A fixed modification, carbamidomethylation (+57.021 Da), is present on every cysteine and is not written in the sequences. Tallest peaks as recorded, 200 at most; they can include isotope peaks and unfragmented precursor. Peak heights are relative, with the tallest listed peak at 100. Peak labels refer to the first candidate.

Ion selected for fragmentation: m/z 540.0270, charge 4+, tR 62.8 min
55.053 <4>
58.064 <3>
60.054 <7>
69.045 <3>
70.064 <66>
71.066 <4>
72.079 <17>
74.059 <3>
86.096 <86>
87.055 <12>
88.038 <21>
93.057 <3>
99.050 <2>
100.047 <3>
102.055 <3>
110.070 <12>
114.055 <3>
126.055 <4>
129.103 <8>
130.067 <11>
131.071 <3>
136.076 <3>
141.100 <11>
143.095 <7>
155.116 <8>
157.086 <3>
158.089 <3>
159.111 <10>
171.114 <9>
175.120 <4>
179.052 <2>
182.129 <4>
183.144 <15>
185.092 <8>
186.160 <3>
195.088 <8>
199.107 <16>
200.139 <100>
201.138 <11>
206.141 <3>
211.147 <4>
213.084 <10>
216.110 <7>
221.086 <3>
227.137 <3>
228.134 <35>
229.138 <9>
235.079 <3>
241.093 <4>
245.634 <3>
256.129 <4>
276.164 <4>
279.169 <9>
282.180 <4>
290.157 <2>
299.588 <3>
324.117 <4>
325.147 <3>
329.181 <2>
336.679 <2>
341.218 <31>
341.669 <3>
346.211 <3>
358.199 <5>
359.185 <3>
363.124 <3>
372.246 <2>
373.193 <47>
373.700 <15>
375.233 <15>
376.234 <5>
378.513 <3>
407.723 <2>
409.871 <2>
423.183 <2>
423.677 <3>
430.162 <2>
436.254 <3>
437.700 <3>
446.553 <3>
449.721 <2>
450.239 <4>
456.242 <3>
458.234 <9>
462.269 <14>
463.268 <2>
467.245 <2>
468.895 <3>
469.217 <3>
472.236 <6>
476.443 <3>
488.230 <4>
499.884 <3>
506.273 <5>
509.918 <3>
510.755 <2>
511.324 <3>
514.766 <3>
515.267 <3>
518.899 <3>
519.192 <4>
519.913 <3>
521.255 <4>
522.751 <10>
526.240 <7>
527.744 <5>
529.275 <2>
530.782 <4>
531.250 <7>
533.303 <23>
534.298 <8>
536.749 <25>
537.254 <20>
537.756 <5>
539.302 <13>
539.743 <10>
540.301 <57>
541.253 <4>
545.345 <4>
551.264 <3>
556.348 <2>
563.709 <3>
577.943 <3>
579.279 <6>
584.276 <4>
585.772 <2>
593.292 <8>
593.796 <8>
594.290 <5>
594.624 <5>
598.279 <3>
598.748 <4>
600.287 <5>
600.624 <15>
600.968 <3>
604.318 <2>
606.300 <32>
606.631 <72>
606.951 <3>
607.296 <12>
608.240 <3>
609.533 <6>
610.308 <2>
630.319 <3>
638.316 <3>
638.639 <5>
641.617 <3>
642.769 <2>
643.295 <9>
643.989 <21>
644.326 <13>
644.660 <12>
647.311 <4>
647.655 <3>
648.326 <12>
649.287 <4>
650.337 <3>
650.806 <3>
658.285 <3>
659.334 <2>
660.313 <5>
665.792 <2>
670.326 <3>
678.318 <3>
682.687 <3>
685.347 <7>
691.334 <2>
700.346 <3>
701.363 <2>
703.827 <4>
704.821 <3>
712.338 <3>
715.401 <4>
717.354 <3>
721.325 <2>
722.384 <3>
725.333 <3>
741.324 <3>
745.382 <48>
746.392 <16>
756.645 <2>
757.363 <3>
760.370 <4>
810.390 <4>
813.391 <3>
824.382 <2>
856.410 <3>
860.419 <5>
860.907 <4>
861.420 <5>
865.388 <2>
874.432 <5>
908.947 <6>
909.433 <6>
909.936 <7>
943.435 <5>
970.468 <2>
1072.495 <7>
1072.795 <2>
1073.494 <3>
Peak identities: P immonium (70.064), P immonium isotope (71.066), V immonium (72.079), T immonium (74.059), L/I immonium (86.096), a1 (87.055), D immonium (88.038), E immonium (102.055), H immonium (110.070), GL internal (171.114), y1 (175.120), HG internal (195.088), PT internal (199.107), a2 (200.139), b2 (228.134), b2 isotope (229.138), PTG internal (256.129), y2 (276.164), b3 (341.218), y7^2 (373.193), y3 (375.233), y3 isotope (376.234), y4 (462.269), y4 isotope (463.268), PTGLH internal (506.273), y14^3 (521.255), y5 (533.303), y17^3 (606.300), y6-H2O (630.319), y18^3 (643.989), y18^3 isotope (644.326), y18^3 2nd isotope (644.660), y12-H2O^2 (647.311), y6 (648.326), y7 (745.382), y7 isotope (746.392), y8-H2O (856.410), y16^2 (860.419), y8 (874.432), y17^2 (908.947)
Best hit: NLIPTGLHGHGWEPDASVTR [confident]
Elemental formula: C95H145N29O29
Share of listed intensity explained: 46%
Cleavages seen: 12 of 19

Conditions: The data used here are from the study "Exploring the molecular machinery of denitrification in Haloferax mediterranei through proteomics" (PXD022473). Species sampled: Haloferax mediterranei ATCC 33500. The sample: strain: R-4 (ATCC 33500); material: membrane fraction (detergent micelles); genotype: wild type; treatment: anaerobic with 50 mM nitrate (denitrifying); time: 6 days anaerobic incubation; medium: 20% salt water with 0.5% yeast extract; extract: Triton X-100 solubilised membrane proteins; method: reversed-phase peptide LC, positive ESI QTOF, Auto MS/MS. Protease: trypsin. Fragmentation technique: CID.